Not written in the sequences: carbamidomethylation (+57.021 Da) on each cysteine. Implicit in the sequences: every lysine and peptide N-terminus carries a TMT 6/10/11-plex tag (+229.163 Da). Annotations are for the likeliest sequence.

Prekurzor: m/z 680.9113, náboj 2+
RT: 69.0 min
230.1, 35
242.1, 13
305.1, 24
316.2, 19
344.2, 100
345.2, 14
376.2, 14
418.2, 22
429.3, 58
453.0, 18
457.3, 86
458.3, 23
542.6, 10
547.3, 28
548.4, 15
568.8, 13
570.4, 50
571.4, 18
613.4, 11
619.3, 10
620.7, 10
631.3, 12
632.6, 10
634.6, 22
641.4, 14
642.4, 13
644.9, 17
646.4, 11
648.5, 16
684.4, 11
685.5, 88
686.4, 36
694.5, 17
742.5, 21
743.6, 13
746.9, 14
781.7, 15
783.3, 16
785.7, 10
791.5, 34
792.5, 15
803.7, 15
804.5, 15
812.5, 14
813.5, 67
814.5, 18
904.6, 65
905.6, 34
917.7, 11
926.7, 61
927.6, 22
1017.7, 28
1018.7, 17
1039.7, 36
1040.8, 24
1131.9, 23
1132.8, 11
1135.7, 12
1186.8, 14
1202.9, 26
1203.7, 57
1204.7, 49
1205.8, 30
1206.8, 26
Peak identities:
m/z 548.4: y4
m/z 791.5: y7 +DGA
m/z 904.6: y8 +L
m/z 453.0: y8^2
m/z 1017.7: y9 +I
m/z 344.2: b1 +N
m/z 457.3: b2 +I
m/z 570.4: b3 +L
m/z 685.5: b4 +D
m/z 742.5: b5 +G
m/z 813.5: b6 +A
m/z 926.7: b7 +L
m/z 1039.7: b8 +L
m/z 1186.8: b9 +F
m/z 316.2: a1
m/z 429.3: a2
m/z 458.3: b2 iso1
m/z 571.4: b3 iso1
m/z 686.4: b4 iso1
m/z 743.6: b5 iso1
m/z 792.5: y7 iso1
m/z 814.5: b6 iso1
m/z 905.6: y8 iso1
m/z 927.6: b7 iso1
m/z 1018.7: y9 iso1
m/z 1040.8: b8 iso1
Sequence: NILDGALLFR (very high)
Precursor error: +0.2 ppm; Explained intensity: 59%; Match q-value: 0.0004; Protein's organism: Pelagomonas calceolata; Neutral mass: 1359.808 Da; Order not fixed by the main ion series: none

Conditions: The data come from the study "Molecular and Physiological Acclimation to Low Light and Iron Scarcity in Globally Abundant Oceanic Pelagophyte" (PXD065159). In terms of species, the sample is from Pelagomonas calceolata. Experimental condition: strain: CCMP1756; material: cells; medium: Aquil synthetic seawater; mixed conditions: iron replete, deplete and resupply at high and low light, day and night, plus pooled reference; fraction: 9. Digest: trypsin. Instrument: LTQ Orbitrap Velos (fragmentation by CID). Fragments were measured at unit resolution, so match them within 0.5 m/z.